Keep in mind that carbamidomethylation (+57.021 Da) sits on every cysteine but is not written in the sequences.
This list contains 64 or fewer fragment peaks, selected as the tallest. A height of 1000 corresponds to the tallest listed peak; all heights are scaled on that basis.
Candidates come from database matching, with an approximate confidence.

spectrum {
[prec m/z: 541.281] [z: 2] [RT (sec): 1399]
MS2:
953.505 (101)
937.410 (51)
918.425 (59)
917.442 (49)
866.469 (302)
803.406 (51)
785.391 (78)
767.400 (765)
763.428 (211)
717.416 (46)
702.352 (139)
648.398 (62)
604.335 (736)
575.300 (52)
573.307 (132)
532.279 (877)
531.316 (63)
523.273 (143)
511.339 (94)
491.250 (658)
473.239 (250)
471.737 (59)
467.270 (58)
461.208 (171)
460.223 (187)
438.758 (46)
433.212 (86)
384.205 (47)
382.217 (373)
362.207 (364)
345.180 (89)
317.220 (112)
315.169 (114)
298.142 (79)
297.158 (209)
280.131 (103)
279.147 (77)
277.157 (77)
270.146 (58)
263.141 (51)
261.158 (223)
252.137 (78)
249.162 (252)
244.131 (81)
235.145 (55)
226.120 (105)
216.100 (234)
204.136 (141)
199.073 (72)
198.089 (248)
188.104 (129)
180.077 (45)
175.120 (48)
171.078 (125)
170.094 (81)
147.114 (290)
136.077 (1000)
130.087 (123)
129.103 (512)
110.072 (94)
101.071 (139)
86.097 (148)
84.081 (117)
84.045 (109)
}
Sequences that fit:
1. QSVYIETNK, 0.99
Formula: C47H76N12O17
Monoisotopic mass: 1080.5451 Da
Explained intensity: 79%
Bonds covered: 8 of 8
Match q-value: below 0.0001
Stretches of unproven order: none
Labelled peaks: {"136.08": "immonium Y", "532.28": "p-H2O^2", "767.40": "y6", "604.34": "y5", "491.25": "y4", "129.10": "y1-H2O", "362.21": "y3", "866.47": "y7", "147.11": "y1", "249.16": "YI-CO internal", "473.24": "y4-H2O", "198.09": "b2-H2O", "216.10": "b2", "261.16": "y2", "297.16": "b3-H2O", "460.22": "b4-H2O", "461.21": "b4-NH3", "86.10": "immonium L/I", "702.35": "b6-H2O", "101.07": "a1", "573.31": "b5-H2O", "188.10": "a2", "130.09": "y1-NH3", "84.08": "immonium K-NH3", "315.17": "b3", "84.05": "immonium E-H2O", "953.51": "y8", "345.18": "y3-NH3", "244.13": "y2-NH3", "298.14": "b3-NH3", "277.16": "YI internal", "199.07": "b2-NH3", "918.43": "b8-NH3", "235.15": "VY-CO internal", "263.14": "VY internal", "803.41": "b7-H2O", "917.44": "b8-H2O", "384.21": "y6^2"}

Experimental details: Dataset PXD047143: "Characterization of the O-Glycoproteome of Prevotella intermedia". Sample from Prevotella intermedia ATCC 25611 = DSM 20706. Conditions of this sample: strain: ATCC 25611. Protease used: trypsin. The peptides were measured on Orbitrap Fusion Lumos.